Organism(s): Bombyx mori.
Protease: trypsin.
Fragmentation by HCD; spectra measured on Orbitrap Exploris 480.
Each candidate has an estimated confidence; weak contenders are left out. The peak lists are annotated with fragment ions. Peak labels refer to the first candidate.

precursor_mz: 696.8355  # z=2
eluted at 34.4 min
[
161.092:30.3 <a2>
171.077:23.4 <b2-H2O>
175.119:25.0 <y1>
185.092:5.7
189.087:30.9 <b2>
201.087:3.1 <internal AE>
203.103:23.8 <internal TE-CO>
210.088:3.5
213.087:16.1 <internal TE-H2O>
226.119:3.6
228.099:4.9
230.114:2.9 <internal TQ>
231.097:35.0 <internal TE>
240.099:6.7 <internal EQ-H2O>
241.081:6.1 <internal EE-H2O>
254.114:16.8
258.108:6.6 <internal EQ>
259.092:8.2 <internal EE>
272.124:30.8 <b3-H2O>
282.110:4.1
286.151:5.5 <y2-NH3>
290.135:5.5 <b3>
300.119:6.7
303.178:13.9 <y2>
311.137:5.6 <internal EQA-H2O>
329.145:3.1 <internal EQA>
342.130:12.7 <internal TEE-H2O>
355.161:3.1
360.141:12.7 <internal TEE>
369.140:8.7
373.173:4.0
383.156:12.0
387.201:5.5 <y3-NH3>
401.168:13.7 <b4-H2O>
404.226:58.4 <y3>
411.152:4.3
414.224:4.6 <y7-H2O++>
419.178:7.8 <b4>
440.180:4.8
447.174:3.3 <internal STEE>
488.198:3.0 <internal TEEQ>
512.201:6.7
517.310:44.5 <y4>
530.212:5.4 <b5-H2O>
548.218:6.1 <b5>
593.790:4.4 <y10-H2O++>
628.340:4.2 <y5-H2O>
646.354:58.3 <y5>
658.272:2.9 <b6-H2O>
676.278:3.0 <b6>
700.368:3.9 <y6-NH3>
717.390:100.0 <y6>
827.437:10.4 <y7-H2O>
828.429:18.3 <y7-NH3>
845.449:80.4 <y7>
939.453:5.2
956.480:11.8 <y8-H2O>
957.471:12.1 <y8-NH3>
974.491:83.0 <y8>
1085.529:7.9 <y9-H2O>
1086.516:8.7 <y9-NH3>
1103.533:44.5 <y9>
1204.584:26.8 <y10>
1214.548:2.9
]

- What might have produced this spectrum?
  TSTEEQAEITQR 99%